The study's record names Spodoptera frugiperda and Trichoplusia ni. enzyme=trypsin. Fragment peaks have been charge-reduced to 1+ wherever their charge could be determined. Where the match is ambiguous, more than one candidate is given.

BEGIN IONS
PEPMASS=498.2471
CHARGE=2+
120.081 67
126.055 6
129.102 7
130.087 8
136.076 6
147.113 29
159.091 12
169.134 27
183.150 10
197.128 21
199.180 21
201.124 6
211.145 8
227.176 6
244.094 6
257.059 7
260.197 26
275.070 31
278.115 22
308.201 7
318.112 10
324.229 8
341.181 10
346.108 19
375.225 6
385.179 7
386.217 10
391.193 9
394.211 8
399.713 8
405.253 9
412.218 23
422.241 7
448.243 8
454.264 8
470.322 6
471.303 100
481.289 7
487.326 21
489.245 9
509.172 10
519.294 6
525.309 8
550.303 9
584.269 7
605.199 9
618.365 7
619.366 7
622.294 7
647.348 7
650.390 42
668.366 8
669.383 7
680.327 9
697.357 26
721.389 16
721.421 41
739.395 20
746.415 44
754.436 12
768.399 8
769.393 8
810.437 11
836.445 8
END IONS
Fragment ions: y1 at 147.113 | y2 at 260.197 | y4 at 487.326 | y5 at 650.390 | y6 at 721.421 | y7 at 836.445 | b2 at 275.070 | b3 at 346.108 | b4 at 509.172 | y1-H2O at 129.102 | y1-NH3 at 130.087 | b2-H2O at 257.059 | b5-H2O at 605.199 | a3 at 318.112 | parent-H2O^2 at 489.245 | immonium Y at 136.076
Call: [Formyl]-MDAYNIIK
Match confidence: 0.85
Modifications: formylation on the N-terminus | Monoisotopic mass: 994.4794 Da | Error: +0.3 ppm | Intensity explained: 30% | Cleavages seen: 6 of 7 | Neutral mass: 994.480 Da